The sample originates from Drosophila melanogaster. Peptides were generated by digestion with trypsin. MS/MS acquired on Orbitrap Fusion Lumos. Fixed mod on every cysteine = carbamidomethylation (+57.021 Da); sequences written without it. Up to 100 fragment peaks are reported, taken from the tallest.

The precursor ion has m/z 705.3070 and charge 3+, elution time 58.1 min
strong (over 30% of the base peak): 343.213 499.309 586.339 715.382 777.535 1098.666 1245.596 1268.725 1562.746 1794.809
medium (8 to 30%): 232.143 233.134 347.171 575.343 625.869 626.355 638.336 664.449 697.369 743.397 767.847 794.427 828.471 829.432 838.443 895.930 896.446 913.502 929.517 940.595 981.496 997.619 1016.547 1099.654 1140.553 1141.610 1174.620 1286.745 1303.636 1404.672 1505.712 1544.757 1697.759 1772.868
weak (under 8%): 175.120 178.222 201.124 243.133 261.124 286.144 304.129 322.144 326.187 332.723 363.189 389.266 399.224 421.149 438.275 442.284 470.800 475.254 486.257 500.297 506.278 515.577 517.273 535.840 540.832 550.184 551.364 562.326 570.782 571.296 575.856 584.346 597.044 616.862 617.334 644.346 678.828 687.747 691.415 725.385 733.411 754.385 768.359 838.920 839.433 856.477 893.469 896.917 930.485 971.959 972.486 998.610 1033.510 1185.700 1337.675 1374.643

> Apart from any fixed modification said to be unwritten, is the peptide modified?
No, there is none to report.

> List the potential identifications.
DGFPYCEPDYHNLFSPR (99%)

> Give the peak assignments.
175.120,y1
506.278,y4
733.411,y6
1033.510,y8
517.273,y8++
1245.596,y10
1374.643,y11
767.847,y12++
1697.759,y13
1794.809,y14
715.382,y6-H2O
678.828,y11-H2O++